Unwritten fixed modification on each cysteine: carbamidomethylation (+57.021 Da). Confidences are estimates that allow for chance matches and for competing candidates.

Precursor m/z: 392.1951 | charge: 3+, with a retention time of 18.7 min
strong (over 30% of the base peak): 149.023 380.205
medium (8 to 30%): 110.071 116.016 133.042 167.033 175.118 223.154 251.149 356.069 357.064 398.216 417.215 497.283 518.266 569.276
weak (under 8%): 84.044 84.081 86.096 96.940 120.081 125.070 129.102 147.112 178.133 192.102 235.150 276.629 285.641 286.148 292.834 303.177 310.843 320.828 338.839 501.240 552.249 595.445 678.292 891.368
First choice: HIFVCTNQR
Chance of being right: 0.99
Modified residues: only the fixed ones; Theoretical neutral mass: 1173.5713 Da; Cleavages seen: 7 of 8; Source protein: Ferredoxin, 2Fe-2S (NITMOv2_1137, A0A0K2G9D9); Position in protein: 7-15; Organism: Nitrospira moscoviensis; Precursor neutral mass: 1173.563 Da
Fragment assignments:
| m/z | ion |
|---|---|
| 175.12 | y1 |
| 303.18 | y2 |
| 417.22 | y3 |
| 518.27 | y4 |
| 678.29 | y5 |
| 251.15 | b2 |
| 398.22 | b3 |
| 497.28 | b4 |
| 286.15 | y2-NH3 |
| 501.24 | y4-NH3 |
| 380.21 | b3-H2O |
| 223.15 | a2 |
| 84.04 | imm(Q-NH3) |
| 86.10 | imm(L/I) |
| 110.07 | imm(H) |
| 120.08 | imm(F) |
| 133.04 | imm(C(cam)) |

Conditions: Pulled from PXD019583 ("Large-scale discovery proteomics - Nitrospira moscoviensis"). The sample was taken from Nitrospira moscoviensis. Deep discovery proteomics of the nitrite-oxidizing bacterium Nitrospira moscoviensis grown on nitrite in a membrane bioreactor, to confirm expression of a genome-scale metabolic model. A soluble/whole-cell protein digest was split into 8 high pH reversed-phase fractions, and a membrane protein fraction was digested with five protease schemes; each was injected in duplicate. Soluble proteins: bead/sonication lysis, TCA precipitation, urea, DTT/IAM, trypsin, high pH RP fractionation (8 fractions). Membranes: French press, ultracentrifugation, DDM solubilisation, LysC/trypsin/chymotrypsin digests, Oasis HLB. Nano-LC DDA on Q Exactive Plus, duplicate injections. Protease used: trypsin.